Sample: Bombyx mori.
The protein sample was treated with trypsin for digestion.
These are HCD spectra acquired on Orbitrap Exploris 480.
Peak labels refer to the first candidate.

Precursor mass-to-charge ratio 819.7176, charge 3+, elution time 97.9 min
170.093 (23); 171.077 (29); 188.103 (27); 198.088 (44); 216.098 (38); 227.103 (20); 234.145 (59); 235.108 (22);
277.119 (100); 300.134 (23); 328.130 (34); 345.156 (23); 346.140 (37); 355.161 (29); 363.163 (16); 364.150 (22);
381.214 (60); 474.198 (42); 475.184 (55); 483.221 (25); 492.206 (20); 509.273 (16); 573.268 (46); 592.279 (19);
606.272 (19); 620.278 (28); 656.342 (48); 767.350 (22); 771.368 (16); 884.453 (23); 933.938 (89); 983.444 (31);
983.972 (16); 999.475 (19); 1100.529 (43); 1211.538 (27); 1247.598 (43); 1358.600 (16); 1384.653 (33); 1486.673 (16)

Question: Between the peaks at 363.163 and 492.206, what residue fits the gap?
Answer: The two peaks differ by 129.043; this matches glutamate (E), residue mass 129.043.

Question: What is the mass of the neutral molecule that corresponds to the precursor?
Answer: M = (m/z − 1.00728) × 3 = 2456.131 Da.

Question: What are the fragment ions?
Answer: y2 +SK 234.145, y3 +F 381.214, y4 +Q 509.273, y5 +F 656.342, y6 +D 771.368, y7 +L 884.453, y8 +D 999.475, y9 +T 1100.529, y10 +F 1247.598, y11 +H 1384.653, y15++ 933.938, b2 +QS 216.098, b3 +F 363.163, b4 +E 492.206, b2-H2O 198.088, b3-H2O 345.156, b3-NH3 346.140, b4-H2O 474.198, b4-NH3 475.184, b5-H2O 573.268, a2 188.103, internal PE 227.103, internal SF 235.108, internal FE 277.119, internal PEQ 355.161, internal SFE 364.150, internal PEQQ 483.221, internal PEQQH 620.278, internal PEQQHF 767.350

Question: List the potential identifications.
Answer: QSFEVPEQQHFTDLDFQFSK
Confidence in the match: 0.99

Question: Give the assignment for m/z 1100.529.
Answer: m/z 1100.529, ion y9, the last 9 residues (TDLDFQFSK), charge 1+.

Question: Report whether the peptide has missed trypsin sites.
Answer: Count: 0.

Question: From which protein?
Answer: Egg-specific protein (693022, Q17219), residues 522 to 541.

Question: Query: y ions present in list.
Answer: y2, y3, y4, y5, y6, y7, y8, y9, y10, y11 and y15.